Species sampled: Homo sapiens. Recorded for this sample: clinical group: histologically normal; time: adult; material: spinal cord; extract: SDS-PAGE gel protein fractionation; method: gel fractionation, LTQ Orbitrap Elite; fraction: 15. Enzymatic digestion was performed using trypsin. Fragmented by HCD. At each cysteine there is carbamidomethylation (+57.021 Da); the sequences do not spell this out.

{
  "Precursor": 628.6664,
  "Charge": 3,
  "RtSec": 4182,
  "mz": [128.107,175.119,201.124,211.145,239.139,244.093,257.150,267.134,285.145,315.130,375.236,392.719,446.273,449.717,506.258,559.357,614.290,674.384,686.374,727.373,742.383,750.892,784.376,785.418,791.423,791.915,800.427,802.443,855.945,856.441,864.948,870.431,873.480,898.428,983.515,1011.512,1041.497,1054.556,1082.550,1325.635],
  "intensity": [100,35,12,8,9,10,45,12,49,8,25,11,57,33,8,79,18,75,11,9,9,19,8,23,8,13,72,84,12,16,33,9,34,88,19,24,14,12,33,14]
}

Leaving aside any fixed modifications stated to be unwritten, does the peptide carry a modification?
Yes. Mods: acetylation on the N-terminus.

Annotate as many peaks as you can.
y1 at 175.119 | y3 at 375.236 | y4 at 446.273 | y5 at 559.357 | y6 at 674.384 | y7 at 802.443 | y8 at 873.480 | y12²⁺ at 686.374 | y13²⁺ at 750.892 | y14²⁺ at 800.427 | y15²⁺ at 864.948 | b2 at 285.145 | b7 at 898.428 | b7²⁺ at 449.717 | b8 at 1011.512 | b8²⁺ at 506.258 | b9 at 1082.550 | b11 at 1325.635 | y7-NH3 at 785.418 | y7-H2O²⁺ at 392.719 | y13-NH3²⁺ at 742.383 | y14-H2O²⁺ at 791.423 | y14-NH3²⁺ at 791.915 | y15-H2O²⁺ at 855.945 | b2-H2O at 267.134 | a1 at 128.107 | a2 at 257.150 | a7 at 870.431 | a8 at 983.515 | a9 at 1054.556 | internal TV at 201.124 | internal QD at 244.093 | internal AQD at 315.130 | y15-H2O²⁺ iso1 at 856.441

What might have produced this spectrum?
1) (ac)-LEVERDNLAQDLATVR | 99%

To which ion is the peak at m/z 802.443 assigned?
The peak at m/z 802.443 comes from y7, that is, the last 7 residues (QDLATVR), charge 1+.

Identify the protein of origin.
Glial fibrillary acidic protein (GFAP, P14136), residues 137 to 152.

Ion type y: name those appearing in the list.
y1, y3, y4, y5, y6, y7, y8, y12, y13, y14 and y15.

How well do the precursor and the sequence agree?
The m/z should be 628.6656 in theory, so the error is +1.3 ppm.